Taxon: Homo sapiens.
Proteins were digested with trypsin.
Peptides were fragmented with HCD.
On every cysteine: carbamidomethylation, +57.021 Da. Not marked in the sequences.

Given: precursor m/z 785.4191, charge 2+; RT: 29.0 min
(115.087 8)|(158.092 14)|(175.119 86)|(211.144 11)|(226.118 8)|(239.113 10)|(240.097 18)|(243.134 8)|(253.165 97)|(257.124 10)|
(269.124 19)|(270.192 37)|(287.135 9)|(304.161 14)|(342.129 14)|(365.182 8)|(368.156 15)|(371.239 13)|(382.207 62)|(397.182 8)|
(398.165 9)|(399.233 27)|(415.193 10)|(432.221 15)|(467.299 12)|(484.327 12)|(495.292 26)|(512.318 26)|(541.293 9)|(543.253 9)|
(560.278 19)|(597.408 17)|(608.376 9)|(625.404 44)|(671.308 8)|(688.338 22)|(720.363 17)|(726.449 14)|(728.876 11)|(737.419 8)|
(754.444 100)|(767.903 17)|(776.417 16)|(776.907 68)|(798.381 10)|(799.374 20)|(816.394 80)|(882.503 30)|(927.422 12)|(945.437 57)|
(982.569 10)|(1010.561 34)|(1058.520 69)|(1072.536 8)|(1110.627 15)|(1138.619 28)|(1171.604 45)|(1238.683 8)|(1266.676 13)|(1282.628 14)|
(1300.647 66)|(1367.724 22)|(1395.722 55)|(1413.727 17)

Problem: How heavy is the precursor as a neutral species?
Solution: 1568.824 Da, found by subtracting 1.00728 from the m/z and multiplying the difference by 2.

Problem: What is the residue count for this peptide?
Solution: A total of 12 residues.

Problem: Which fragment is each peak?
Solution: y1 +R at 175.119, y2 +E at 304.161, y3 +Q at 432.221, y4 +Q at 560.278, y5 +Q at 688.338, y6 +Q at 816.394, y7 +E at 945.437, y8 +L at 1058.520, y9 +I at 1171.604, y10 +E at 1300.647, y11++ +R at 728.876, b2 +LR at 270.192, b3 +E at 399.233, b4 +I at 512.318, b5 +L at 625.404, b6 +E at 754.444, b7 +Q at 882.503, b8 +Q at 1010.561, b9 +Q at 1138.619, b10 +Q at 1266.676, b11 +E at 1395.722, y1-NH3 at 158.092, y2-NH3 at 287.135, y3-NH3 at 415.193, y4-NH3 at 543.253, y5-NH3 at 671.308, y6-H2O at 798.381, y6-NH3 at 799.374, y7-H2O at 927.422, y10-H2O at 1282.628, y11-NH3++ at 720.363, b2-NH3 at 253.165, b3-NH3 at 382.207, b4-NH3 at 495.292, b5-NH3 at 608.376, b6-NH3 at 737.419, a3 at 371.239, a4 at 484.327, a5 at 597.408, a6 at 726.449, a8 at 982.569, a9 at 1110.627, a10 at 1238.683, a11 at 1367.724, precursor-H2O++ at 776.417, precursor-NH3++ at 776.907, int EI at 243.134, int QQ at 257.124

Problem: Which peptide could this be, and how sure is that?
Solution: LREILEQQQQER (99%)

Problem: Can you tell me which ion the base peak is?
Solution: That peak, m/z 754.444, is b6: the first 6 residues (LREILE), charge 1+.

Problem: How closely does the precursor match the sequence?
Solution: Theoretical m/z = 785.4208, thus error = -2.2 ppm.